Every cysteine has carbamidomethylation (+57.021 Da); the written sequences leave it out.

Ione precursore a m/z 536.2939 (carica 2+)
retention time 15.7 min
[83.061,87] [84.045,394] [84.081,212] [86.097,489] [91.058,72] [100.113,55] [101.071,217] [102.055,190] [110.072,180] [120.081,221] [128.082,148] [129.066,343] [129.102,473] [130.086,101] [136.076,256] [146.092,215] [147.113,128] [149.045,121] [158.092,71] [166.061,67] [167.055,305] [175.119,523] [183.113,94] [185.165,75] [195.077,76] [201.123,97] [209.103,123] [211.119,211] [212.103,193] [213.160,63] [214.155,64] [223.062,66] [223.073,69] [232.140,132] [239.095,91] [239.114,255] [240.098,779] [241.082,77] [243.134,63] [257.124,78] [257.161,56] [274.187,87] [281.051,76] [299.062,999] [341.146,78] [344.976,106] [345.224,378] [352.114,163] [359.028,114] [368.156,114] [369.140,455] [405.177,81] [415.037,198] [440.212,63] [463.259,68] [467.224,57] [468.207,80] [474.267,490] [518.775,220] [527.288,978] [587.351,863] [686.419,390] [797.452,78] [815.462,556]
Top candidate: QQEVLEAVR 0.99
Mods: none
Elemental formula: C45H78N14O16
Calculated monoisotopic mass: 1070.5720 Da
Precursor error: +1.1 ppm
Intensity explained: 55%
Cleavages seen: 7 of 8
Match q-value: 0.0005
From protein: Dihydropteroate synthase DHPS (TEPIRE1_0612, F4LVQ1)
Position in protein: 177-185
Organism: Tepidanaerobacter acetatoxydans
Neutral mass: 1070.573 Da
Residues the ladder does not order: none
Peak assignments: 84.045 -> imm(E-H2O) | 86.097 -> imm(L/I) | 101.071 -> a_1 | 102.055 -> imm(E) | 158.092 -> y_1-NH3 | 175.119 -> y_1 | 185.165 -> int VL-CO | 213.160 -> int VL | 239.114 -> b_2-H2O | 240.098 -> b_2-NH3 | 243.134 -> int LE | 257.124 -> b_2 | 257.161 -> y_2-NH3 | 274.187 -> y_2 | 345.224 -> y_3 | 368.156 -> b_3-H2O | 369.140 -> b_3-NH3 | 463.259 -> y_8-H2O++ | 467.224 -> b_4-H2O | 468.207 -> b_4-NH3 | 474.267 -> y_4 | 527.288 -> prec-H2O++ | 587.351 -> y_5 | 686.419 -> y_6 | 797.452 -> y_7-H2O | 815.462 -> y_7

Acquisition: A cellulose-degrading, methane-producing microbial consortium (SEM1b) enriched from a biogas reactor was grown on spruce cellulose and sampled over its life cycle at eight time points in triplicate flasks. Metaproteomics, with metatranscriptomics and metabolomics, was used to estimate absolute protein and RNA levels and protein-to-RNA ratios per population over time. Recorded for this sample: organism: SEM1b microbial consortium (Ruminiclostridium thermocellum, Coprothermobacter proteolyticus, Methanothermobacter thermautotrophicus and others); material: cells from culture; medium: spruce cellulose medium; time: 13 h. The digestion used trypsin. MS instrument: Q Exactive | fragmentation: HCD.